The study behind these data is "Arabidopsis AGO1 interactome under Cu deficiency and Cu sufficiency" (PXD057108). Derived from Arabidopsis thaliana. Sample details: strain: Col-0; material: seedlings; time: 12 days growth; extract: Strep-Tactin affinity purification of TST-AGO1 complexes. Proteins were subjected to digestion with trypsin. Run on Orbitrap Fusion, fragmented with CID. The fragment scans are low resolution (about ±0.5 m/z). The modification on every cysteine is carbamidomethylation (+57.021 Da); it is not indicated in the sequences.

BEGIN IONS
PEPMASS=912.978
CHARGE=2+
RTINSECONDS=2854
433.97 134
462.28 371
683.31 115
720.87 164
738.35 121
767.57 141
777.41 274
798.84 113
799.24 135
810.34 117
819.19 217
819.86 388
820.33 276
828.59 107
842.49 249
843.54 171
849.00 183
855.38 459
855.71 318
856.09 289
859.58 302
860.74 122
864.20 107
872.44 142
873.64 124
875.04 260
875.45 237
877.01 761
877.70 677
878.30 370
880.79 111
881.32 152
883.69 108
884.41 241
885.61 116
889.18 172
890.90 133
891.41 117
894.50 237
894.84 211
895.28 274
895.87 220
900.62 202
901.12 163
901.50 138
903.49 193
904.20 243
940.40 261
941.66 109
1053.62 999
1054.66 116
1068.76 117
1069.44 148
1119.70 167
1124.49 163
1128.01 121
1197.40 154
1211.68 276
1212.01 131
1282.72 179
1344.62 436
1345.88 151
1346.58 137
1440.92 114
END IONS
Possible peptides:
1) DGVLGTASAPIHTISTER, probability 99%
Matched intensity: 23%
Backbone bonds with an ion: 8 of 17
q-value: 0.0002
Fragment annotation: 683.31: b8-H2O | 720.87: y14++ | 777.41: y15++ | 855.38: y17++ | 904.20: precursor-H2O++ | 1053.62: y9 | 1054.66: y9 isotope | 1119.70: b12 | 1124.49: y10 | 1211.68: y11 | 1282.72: y12 | 1440.92: y14